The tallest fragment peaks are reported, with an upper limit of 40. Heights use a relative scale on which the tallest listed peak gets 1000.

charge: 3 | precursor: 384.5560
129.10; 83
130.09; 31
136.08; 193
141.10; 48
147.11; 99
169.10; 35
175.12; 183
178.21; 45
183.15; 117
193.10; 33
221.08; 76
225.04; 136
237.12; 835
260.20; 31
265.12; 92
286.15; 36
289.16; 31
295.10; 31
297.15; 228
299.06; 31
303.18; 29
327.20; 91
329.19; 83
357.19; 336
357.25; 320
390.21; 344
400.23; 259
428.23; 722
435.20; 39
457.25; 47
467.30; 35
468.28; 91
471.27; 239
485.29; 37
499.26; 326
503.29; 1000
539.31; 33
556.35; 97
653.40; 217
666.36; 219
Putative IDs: {"RAEAAPAQPLK": 0.99}
Mods: none
Elemental formula: C50H86N16O15
Mass error: +0.3 ppm
Bonds covered: 7 of 10
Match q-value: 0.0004
Neutral mass: 1150.646 Da
Residues the ladder does not order: R1-E3, A7-Q8
Peak labels:
m/z 147.11: y1
m/z 260.20: y2
m/z 357.25: y3
m/z 556.35: y5
m/z 653.40: y6
m/z 327.20: y6++
m/z 357.19: b3
m/z 428.23: b4
m/z 499.26: b5
m/z 129.10: y1-H2O
m/z 130.09: y1-NH3
m/z 467.30: y4-H2O
m/z 468.28: y4-NH3
m/z 329.19: a3
m/z 400.23: a4
m/z 471.27: a5
m/z 297.15: PAQ internal

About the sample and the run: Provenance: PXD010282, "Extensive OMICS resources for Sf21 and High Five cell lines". The study's record names Spodoptera frugiperda and Trichoplusia ni. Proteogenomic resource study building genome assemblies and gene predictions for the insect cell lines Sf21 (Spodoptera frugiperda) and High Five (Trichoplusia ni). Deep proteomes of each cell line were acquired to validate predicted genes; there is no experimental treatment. Experimental condition: strain: High Five; material: cells; extract: tryptic peptides, high pH reversed-phase prefractionated; method: MaxQuant Andromeda peak list, HCD FTMS. The protease used was trypsin. Charge deconvolution was applied to those fragments whose charge was readable.